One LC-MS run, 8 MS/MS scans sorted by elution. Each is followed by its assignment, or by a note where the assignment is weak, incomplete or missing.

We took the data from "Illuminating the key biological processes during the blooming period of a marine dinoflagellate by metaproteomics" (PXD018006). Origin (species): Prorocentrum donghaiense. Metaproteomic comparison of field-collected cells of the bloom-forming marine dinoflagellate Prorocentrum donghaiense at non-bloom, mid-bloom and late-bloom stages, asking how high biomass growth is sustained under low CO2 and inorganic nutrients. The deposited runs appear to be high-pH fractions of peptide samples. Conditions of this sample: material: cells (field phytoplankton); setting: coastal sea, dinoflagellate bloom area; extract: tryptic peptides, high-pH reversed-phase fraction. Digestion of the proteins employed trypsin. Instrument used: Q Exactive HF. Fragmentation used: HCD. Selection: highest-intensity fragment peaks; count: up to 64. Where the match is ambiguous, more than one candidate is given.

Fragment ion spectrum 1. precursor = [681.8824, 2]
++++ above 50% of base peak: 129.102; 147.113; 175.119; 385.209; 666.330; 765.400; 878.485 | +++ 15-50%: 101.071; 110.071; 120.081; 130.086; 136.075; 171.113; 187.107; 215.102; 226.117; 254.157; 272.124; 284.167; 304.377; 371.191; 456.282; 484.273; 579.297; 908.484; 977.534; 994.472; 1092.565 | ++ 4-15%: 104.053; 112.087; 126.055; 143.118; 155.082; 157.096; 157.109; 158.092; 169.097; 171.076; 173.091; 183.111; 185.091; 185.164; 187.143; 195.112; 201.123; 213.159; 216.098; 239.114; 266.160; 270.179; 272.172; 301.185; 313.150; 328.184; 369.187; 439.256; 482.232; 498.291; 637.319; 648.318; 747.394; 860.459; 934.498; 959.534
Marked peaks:
m/z 110.071: immonium H
m/z 129.102: y1-H2O+
m/z 130.086: y1-NH3+
m/z 143.118: a2+
m/z 147.113: y1+
m/z 157.096: internal GV
m/z 169.097: internal VS-H2O
m/z 171.113: b2+
m/z 185.164: internal VL-CO
m/z 187.107: internal VS
m/z 213.159: internal VL
m/z 215.102: internal VD
m/z 239.114: internal HT
m/z 266.160: y2-H2O+
m/z 270.179: b3+
m/z 272.124: internal GVD
m/z 284.167: y2+
m/z 328.184: internal DVL
m/z 371.191: internal GVDV
m/z 385.209: b4+
m/z 456.282: a5+
m/z 484.273: b5+
m/z 579.297: y5+
m/z 648.318: y6-H2O+
m/z 666.330: y6+
m/z 747.394: y7-H2O+
m/z 765.400: y7+
m/z 860.459: y8-H2O+
m/z 878.485: y8+
m/z 959.534: b10-H2O+
m/z 977.534: b10+
m/z 1092.565: y10+
Assignment: LGVDVLVSGHTHK picked at isotope +1
Match confidence: secure, 99%

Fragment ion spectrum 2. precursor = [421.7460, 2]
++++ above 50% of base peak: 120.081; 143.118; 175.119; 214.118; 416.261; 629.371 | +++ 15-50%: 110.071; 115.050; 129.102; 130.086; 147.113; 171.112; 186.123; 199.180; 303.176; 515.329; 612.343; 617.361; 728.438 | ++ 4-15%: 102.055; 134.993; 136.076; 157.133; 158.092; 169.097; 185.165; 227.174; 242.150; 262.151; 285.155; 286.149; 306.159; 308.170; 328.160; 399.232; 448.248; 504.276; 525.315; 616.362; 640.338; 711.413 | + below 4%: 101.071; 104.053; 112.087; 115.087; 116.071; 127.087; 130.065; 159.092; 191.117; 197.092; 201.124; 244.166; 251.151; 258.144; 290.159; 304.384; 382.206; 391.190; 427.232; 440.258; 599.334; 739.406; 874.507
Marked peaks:
m/z 101.071: immonium Q
m/z 112.087: immonium R-NH3
m/z 115.050: b1+
m/z 158.092: y1-NH3+
m/z 175.119: y1+
m/z 186.123: a2+
m/z 214.118: b2+
m/z 242.150: internal LQ
m/z 286.149: y2-NH3+
m/z 303.176: y2+
m/z 328.160: b3+
m/z 399.232: y3-NH3+
m/z 416.261: y3+
m/z 427.232: b4+
m/z 515.329: y4+
m/z 612.343: y5-NH3+
m/z 629.371: y5+
m/z 711.413: y6-NH3+
m/z 728.438: y6+
Assignment: [Carbamyl]-AVNVLQR
Match confidence: probable, 85%
Not ruled out: something unlisted (outside chance, 15%)

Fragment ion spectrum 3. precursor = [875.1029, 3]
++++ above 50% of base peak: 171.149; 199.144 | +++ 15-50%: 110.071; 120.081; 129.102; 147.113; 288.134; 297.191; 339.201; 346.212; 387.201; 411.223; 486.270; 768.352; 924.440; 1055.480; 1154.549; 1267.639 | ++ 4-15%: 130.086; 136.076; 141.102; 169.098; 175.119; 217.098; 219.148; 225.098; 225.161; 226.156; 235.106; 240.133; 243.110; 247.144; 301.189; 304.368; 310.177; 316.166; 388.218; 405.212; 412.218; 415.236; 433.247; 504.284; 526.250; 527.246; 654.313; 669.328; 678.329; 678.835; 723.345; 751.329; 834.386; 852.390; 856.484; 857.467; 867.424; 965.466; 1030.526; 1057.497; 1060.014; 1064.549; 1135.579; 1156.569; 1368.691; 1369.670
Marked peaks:
m/z 110.071: immonium H
m/z 120.081: immonium F
m/z 129.102: y1-H2O+
m/z 130.086: y1-NH3+
m/z 136.076: immonium Y
m/z 141.102: internal AP-CO
m/z 147.113: y1+
m/z 169.098: internal AP
m/z 171.149: a2+
m/z 199.144: b2+
m/z 217.098: internal FS-H2O
m/z 219.148: internal VF-CO
m/z 225.098: internal SH
m/z 235.106: internal FS
m/z 240.133: internal APA
m/z 243.110: internal NQ
m/z 247.144: internal VF
m/z 297.191: internal PAK
m/z 310.177: y2+
m/z 346.212: b3+
m/z 405.212: internal VFSA
m/z 411.223: y3+
m/z 412.218: internal PAKD
m/z 415.236: b4-H2O+
m/z 433.247: b4+
m/z 486.270: b5-H2O+
m/z 504.284: b5+
m/z 526.250: y4+
m/z 527.246: internal PAKDD
m/z 654.313: y5+
m/z 669.328: b13-H2O++
m/z 678.329: b13++
m/z 678.835: b13++ M+1
m/z 751.329: y6-NH3+
m/z 768.352: y6+
m/z 867.424: y7+
m/z 924.440: y8+
m/z 1030.526: b10+
m/z 1055.480: y9+
m/z 1060.014: y19++
m/z 1154.549: y10+
m/z 1267.639: y11+
m/z 1368.691: y12+
Assignment: VVFSAPAKDDSHTIVMGVNQDTYK picked at isotope +1
Match confidence: secure, 99%

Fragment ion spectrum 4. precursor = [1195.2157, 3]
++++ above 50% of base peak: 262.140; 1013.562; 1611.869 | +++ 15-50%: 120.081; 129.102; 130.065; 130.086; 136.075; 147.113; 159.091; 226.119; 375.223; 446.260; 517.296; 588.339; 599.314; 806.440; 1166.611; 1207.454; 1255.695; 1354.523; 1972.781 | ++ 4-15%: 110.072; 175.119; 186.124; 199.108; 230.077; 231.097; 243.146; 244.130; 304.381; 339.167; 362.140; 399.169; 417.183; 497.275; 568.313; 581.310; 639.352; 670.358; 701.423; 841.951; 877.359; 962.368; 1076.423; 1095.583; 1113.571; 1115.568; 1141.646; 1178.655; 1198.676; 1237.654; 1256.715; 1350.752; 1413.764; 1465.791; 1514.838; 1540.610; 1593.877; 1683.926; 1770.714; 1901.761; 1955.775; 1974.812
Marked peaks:
m/z 110.072: immonium H
m/z 120.081: immonium F
m/z 129.102: y1-H2O+
m/z 130.086: y1-NH3+
m/z 136.075: immonium Y
m/z 147.113: y1+
m/z 159.091: immonium W
m/z 186.124: internal GK
m/z 199.108: internal PT
m/z 230.077: b2+
m/z 231.097: internal TE
m/z 243.146: internal GGK
m/z 244.130: y2-H2O+
m/z 262.140: y2+
m/z 362.140: internal TEM
m/z 375.223: y3+
m/z 446.260: y4+
m/z 497.275: internal PSGALA
m/z 517.296: y5+
m/z 588.339: y6+
m/z 670.358: y15-NH3++
m/z 701.423: y7+
m/z 806.440: y18++
m/z 841.951: y19++
m/z 962.368: b9+
m/z 1013.562: y11+
m/z 1076.423: b10+
m/z 1115.568: y23++
m/z 1141.646: y12+
m/z 1198.676: y13+
m/z 1207.454: b11+
m/z 1255.695: y14+
m/z 1354.523: b12+
m/z 1413.764: y16+
m/z 1514.838: y17+
m/z 1540.610: b13+
m/z 1593.877: y18-H2O+
m/z 1611.869: y18+
m/z 1770.714: b15+
m/z 1901.761: b16+
m/z 1955.775: b17-NH3+
m/z 1972.781: b17+
Assignment: NN[Deamidated]GGGFYNHNMFWTEMAPTGTGGKPSGALAAAIDK
Match confidence: probable, 85%
Not ruled out: N[Deamidated]NGGGFYNHNMFWTEMAPTGTGGKPSGALAAAIDK (outside chance, 10%)
Same sequence; the site is what is uncertain.

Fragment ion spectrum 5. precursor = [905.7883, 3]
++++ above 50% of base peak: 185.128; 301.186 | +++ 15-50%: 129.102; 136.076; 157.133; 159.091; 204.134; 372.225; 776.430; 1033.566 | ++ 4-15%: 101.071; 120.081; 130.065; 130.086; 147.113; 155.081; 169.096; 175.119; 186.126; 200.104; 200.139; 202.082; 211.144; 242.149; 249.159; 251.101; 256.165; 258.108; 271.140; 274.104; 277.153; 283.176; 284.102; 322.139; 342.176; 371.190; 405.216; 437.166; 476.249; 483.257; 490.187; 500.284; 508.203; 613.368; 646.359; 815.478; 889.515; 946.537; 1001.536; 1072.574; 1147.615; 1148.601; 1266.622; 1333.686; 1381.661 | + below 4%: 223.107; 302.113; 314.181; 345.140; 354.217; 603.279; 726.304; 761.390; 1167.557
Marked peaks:
m/z 101.071: immonium Q
m/z 120.081: immonium F
m/z 129.102: y1-H2O+
m/z 130.086: y1-NH3+
m/z 136.076: immonium Y
m/z 147.113: y1+
m/z 155.081: internal PG
m/z 157.133: a2+
m/z 159.091: immonium W
m/z 169.096: internal AP
m/z 185.128: b2+
m/z 200.104: internal QA
m/z 200.139: internal AK
m/z 202.082: internal NS
m/z 204.134: y2+
m/z 223.107: internal SY-CO
m/z 242.149: internal LQ
m/z 249.159: internal IY-CO
m/z 251.101: internal SY
m/z 256.165: b3+
m/z 258.108: internal AAD
m/z 274.104: internal ADS
m/z 277.153: internal IY
m/z 283.176: y3-H2O+
m/z 301.186: y3+
m/z 302.113: internal DW
m/z 322.139: internal SYA
m/z 345.140: internal AADS
m/z 371.190: b4+
m/z 372.225: y4+
m/z 405.216: internal YLQ
m/z 437.166: internal ADSY
m/z 476.249: internal FAKE
m/z 483.257: y5-NH3+
m/z 500.284: y5+
m/z 603.279: b6-H2O+
m/z 613.368: y6+
m/z 776.430: y7+
m/z 889.515: y8+
m/z 946.537: y9+
m/z 1033.566: y10+
m/z 1147.615: y11+
m/z 1167.557: b11+
m/z 1266.622: b12+
m/z 1333.686: y12+
m/z 1381.661: b13+
Assignment: LAADSYAFAKEVDWNSGIYLQAPGK picked at isotope +1
Match confidence: secure, 99%

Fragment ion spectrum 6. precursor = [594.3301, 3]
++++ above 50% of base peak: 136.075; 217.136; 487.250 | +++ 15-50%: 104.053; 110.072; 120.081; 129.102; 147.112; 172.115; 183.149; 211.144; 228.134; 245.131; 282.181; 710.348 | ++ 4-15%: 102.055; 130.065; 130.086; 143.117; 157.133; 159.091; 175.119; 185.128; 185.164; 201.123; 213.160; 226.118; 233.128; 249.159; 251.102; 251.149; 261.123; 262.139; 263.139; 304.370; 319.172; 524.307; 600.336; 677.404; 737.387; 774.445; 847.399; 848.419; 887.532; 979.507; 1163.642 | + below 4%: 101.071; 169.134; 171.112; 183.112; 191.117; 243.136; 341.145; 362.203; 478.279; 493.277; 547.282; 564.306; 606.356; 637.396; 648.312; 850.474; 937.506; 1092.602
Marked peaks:
m/z 101.071: immonium Q
m/z 102.055: immonium E
m/z 104.053: immonium M
m/z 110.072: immonium H
m/z 129.102: y1-H2O+
m/z 130.086: y1-NH3+
m/z 136.075: immonium Y
m/z 147.112: y1+
m/z 157.133: internal LA-CO
m/z 183.149: internal PL-CO
m/z 185.128: internal LA
m/z 211.144: internal PL
m/z 217.136: a2+
m/z 226.118: internal PQ
m/z 233.128: internal YP-CO
m/z 245.131: b2+
m/z 251.149: internal LH
m/z 261.123: internal YP
m/z 262.139: y2+
m/z 282.181: internal PLA
m/z 341.145: internal PQD
m/z 487.250: y4+
m/z 493.277: internal LELH
m/z 524.307: internal PLALE
m/z 600.336: y5+
m/z 737.387: y6+
m/z 850.474: y7+
m/z 1092.602: y9+
m/z 1163.642: y10+
Assignment: MLYPLALELHIPQDK
Match confidence: secure, 99%

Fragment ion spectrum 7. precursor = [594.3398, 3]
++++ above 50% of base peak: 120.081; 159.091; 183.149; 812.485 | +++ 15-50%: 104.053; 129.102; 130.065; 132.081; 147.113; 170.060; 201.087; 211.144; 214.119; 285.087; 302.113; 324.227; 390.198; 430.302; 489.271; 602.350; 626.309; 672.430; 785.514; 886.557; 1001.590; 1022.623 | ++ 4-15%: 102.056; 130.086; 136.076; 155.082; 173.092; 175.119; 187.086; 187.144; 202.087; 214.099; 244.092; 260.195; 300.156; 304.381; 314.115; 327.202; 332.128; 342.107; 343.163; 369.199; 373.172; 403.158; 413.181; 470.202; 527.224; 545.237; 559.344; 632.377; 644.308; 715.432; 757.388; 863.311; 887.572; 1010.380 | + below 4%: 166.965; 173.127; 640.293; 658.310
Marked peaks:
m/z 102.056: a1+
m/z 104.053: immonium M
m/z 129.102: y1-H2O+
m/z 130.086: y1-NH3+
m/z 147.113: y1+
m/z 173.092: a2+
m/z 187.086: y3-NH3++
m/z 201.087: b2+
m/z 214.119: internal VGG
m/z 314.115: b3-H2O+
m/z 324.227: internal LPL
m/z 327.202: internal IVN
m/z 332.128: b3+
m/z 343.163: internal VNE
m/z 373.172: y3-NH3+
m/z 390.198: y3+
m/z 413.181: b4-H2O+
m/z 470.202: b5-H2O+
m/z 489.271: y4+
m/z 527.224: b6-H2O+
m/z 545.237: b6+
m/z 602.350: y5+
m/z 644.308: b7+
m/z 715.432: y6+
m/z 757.388: b8+
m/z 812.485: y7+
m/z 1022.623: y9+
Assignment: EAMVGGVLPLPLIVNEK picked at isotope +2
Match confidence: secure, 99%

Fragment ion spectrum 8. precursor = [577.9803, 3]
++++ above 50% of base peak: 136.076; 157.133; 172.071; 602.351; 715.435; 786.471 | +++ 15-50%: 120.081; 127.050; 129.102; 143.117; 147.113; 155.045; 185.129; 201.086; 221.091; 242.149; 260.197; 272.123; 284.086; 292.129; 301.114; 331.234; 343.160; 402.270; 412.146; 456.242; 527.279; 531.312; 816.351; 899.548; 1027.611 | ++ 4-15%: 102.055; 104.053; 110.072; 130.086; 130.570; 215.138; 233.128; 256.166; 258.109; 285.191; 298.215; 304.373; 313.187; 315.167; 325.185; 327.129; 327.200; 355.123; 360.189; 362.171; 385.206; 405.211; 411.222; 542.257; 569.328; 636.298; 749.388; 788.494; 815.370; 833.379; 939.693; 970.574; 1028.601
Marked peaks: no assignments
Assignment: no reliable match